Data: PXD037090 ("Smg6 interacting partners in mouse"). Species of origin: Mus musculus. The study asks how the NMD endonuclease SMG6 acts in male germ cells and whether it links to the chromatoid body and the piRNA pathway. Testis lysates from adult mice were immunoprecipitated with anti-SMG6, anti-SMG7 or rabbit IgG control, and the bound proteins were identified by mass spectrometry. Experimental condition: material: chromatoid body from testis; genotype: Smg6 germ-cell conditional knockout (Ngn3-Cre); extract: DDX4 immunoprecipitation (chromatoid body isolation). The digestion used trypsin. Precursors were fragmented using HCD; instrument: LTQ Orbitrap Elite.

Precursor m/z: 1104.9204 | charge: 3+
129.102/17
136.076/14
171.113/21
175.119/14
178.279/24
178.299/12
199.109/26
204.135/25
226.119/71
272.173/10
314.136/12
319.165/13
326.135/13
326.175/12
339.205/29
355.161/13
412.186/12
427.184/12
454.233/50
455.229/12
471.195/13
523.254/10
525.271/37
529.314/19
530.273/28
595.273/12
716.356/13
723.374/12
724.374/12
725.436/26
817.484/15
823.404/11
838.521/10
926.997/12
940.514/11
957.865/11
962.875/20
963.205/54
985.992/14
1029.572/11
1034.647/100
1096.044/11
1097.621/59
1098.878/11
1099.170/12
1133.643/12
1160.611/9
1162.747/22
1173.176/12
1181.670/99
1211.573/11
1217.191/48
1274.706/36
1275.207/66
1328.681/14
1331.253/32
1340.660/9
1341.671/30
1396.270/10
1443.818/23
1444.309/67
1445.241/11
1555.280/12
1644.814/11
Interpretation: [Acetyl]-ADPTPQLDAPAPQEVSSEFKKPVLPVPSAVR
Estimated probability: 0.90
Elemental formula: C149H238N38O47; Precursor mass error: -0.2 ppm; Matched intensity: 53%; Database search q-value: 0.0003; Stretches of unproven order: A1-P3, P5-Q6, P10-A11, P12-K20, P22-V23, P25-V26, P27-V30
Labelled peaks: {"175.119": "y1", "314.136": "internal-DPT", "326.135": "b3", "339.205": "internal-PQL", "427.184": "b4", "454.233": "internal-PQLD", "523.254": "internal-PAPQE", "525.271": "internal-PQLDA", "529.314": "y5", "725.436": "y7", "838.521": "y8", "1034.647": "y10", "1097.621": "y20^2+", "1162.747": "y11", "1173.176": "y22-NH3^2+", "1181.670": "y22^2+", "1217.191": "y23^2+", "1274.706": "y24^2+", "1275.207": "y24^2+ iso1", "1331.253": "y25^2+", "1443.818": "y27^2+", "1444.309": "y27^2+ iso1"}